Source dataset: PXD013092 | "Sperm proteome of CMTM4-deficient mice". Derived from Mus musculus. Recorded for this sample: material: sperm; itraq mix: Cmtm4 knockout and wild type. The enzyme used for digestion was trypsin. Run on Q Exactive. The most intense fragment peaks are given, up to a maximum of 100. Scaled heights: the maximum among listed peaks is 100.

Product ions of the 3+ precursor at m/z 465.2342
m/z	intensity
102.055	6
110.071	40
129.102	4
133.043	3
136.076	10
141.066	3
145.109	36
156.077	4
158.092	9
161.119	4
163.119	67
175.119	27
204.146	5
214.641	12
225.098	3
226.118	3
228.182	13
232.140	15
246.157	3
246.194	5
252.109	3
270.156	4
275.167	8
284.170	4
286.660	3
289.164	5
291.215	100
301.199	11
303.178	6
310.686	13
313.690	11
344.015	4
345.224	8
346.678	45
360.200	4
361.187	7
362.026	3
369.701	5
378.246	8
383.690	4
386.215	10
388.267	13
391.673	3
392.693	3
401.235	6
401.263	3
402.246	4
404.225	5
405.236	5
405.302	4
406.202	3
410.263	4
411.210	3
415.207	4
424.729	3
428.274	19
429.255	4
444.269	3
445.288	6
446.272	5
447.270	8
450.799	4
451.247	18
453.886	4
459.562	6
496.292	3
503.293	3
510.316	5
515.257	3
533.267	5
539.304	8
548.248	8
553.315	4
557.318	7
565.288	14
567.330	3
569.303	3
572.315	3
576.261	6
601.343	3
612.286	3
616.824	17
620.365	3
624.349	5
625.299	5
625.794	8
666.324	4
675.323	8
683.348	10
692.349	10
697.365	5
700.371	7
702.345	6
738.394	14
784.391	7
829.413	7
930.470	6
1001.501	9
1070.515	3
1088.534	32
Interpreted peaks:
mz,ion
291.215,y1 +K[iTRAQ4plex]
451.247,y2 +C[Carbamidomethyl]
565.288,y3 +N
702.345,y4 +H
289.164,b3^2+ +[iTRAQ4plex]-FRE
692.349,b4 +D
346.678,b4^2+
829.413,b5 +H
415.207,b5^2+
675.323,b4-17
406.202,b5-18^2+
459.562,parent-17^3+
102.055,E immonium
110.071,H immonium
133.043,C(cam) immonium
145.109,tag ion
Best match: [iTRAQ4plex]-FREDHNC[Carbamidomethyl]K[iTRAQ4plex] (0.99)
Modifications: an iTRAQ 4-plex tag on the N-terminus, carbamidomethylation on C7 and an iTRAQ 4-plex tag on K8 | Formula: C53[13C]6H92N18[15N]2O17S | Theoretical neutral mass: 1392.6812 Da | Mass error: -0.3 ppm | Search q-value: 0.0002 | Source protein: N-acetylgalactosaminyltransferase 7 (Galnt7, Q80VA0) | Protein positions: 501-508 | Neutral mass: 1392.681 Da | Stretches of unproven order: F1-E3